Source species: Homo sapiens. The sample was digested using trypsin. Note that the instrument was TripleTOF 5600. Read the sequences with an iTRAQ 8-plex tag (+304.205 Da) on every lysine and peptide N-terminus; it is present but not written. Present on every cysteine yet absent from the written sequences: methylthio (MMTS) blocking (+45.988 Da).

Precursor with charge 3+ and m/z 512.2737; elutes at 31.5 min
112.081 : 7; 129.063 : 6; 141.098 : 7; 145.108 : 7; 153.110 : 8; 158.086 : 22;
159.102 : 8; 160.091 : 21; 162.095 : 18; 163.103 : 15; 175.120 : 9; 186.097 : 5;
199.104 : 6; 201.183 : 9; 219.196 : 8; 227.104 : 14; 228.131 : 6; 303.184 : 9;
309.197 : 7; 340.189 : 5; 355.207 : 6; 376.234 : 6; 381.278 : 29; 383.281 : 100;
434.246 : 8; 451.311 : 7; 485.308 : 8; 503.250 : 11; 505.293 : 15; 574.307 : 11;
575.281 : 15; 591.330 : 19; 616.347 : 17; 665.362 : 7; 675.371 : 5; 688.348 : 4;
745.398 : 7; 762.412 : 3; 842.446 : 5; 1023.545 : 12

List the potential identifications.
AESTPEIAEQR
Estimated probability: 0.99
Other contenders: nothing close

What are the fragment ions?
175.120 y1 | 303.184 y2 | 503.250 y4 | 616.347 y5 | 745.398 y6 | 842.446 y7 | 505.293 b2 | 574.307 b3-H2O | 675.371 b4-H2O

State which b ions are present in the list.
b2.

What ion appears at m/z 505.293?
That peak, m/z 505.293, is b2: the first 2 residues (AE), charge 1+.